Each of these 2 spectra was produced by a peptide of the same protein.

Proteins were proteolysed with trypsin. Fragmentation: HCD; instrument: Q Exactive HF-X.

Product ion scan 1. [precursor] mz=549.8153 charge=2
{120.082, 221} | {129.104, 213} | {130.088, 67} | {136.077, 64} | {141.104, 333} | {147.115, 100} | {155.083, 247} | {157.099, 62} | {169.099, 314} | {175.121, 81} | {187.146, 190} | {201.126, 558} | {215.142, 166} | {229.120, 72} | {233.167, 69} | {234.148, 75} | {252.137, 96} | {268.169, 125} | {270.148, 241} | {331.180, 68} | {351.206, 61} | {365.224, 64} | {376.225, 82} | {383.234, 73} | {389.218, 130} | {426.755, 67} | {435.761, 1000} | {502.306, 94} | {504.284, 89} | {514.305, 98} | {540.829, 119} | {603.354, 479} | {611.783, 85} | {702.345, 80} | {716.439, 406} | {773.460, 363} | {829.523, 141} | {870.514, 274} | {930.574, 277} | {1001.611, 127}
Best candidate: DLPGLTINQK
Assignment confidence: strong
Assignments:
{120.082, 221} <unassigned> | {129.104, 213} <y1-18> | {130.088, 67} <y1-17> | {136.077, 64} <unassigned> | {141.104, 333} <unassigned> | {147.115, 100} <y1> | {155.083, 247} <PG internal> | {157.099, 62} <unassigned> | {169.099, 314} <unassigned> | {175.121, 81} <unassigned> | {187.146, 190} <LT-28 internal> | {201.126, 558} <a2> | {215.142, 166} <LT internal> | {229.120, 72} <b2> | {233.167, 69} <unassigned> | {234.148, 75} <unassigned> | {252.137, 96} <unassigned> | {268.169, 125} <LPG internal> | {270.148, 241} <unassigned> | {331.180, 68} <unassigned> | {351.206, 61} <unassigned> | {365.224, 64} <unassigned> | {376.225, 82} <unassigned> | {383.234, 73} <unassigned> | {389.218, 130} <y3> | {426.755, 67} <y8-18^2+> | {435.761, 1000} <y8^2+> | {502.306, 94} <y4> | {504.284, 89} <unassigned> | {514.305, 98} <unassigned> | {540.829, 119} <unassigned> | {603.354, 479} <y5> | {611.783, 85} <unassigned> | {702.345, 80} <unassigned> | {716.439, 406} <y6> | {773.460, 363} <y7> | {829.523, 141} <unassigned> | {870.514, 274} <y8> | {930.574, 277} <unassigned> | {1001.611, 127} <unassigned>

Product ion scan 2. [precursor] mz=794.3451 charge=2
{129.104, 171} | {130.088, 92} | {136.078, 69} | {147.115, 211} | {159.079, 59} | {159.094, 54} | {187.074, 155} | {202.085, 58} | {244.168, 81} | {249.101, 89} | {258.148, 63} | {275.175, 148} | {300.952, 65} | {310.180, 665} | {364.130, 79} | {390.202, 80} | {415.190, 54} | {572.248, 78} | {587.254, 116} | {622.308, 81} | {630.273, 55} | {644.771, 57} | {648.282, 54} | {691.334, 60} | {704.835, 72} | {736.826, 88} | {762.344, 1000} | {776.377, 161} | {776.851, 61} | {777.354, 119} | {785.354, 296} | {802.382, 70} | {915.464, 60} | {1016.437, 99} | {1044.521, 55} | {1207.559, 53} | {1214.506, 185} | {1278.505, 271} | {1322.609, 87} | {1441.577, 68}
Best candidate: DALDQSDRDM[Oxidation]DYK
Assignment confidence: very strong
Assignments:
{129.104, 171} <y1-18> | {130.088, 92} <y1-17> | {136.078, 69} <imm. Y> | {147.115, 211} <y1> | {159.079, 59} <a2> | {159.094, 54} <unassigned> | {187.074, 155} <b2> | {202.085, 58} <unassigned> | {244.168, 81} <unassigned> | {249.101, 89} <unassigned> | {258.148, 63} <unassigned> | {275.175, 148} <unassigned> | {300.952, 65} <unassigned> | {310.180, 665} <y2> | {364.130, 79} <unassigned> | {390.202, 80} <unassigned> | {415.190, 54} <b4> | {572.248, 78} <y4> | {587.254, 116} <y9^2+> | {622.308, 81} <unassigned> | {630.273, 55} <b6> | {644.771, 57} <y10^2+> | {648.282, 54} <unassigned> | {691.334, 60} <unassigned> | {704.835, 72} <y12-64^2+> | {736.826, 88} <y12^2+> | {762.344, 1000} <p-64^2+> | {776.377, 161} <unassigned> | {776.851, 61} <unassigned> | {777.354, 119} <unassigned> | {785.354, 296} <unassigned> | {802.382, 70} <unassigned> | {915.464, 60} <unassigned> | {1016.437, 99} <b9> | {1044.521, 55} <unassigned> | {1207.559, 53} <unassigned> | {1214.506, 185} <b11-64> | {1278.505, 271} <b11> | {1322.609, 87} <unassigned> | {1441.577, 68} <b12>

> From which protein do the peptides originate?
Peptide ABC transporter substrate-binding protein (KIJ07_01285, A0ABS7V110, Leuconostoc gelidum).

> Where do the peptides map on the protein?
DLPGLTINQK (411-420), DALDQSDRDMDYK (484-496).

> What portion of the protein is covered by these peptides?
In residues: 23 of 544, or 4%.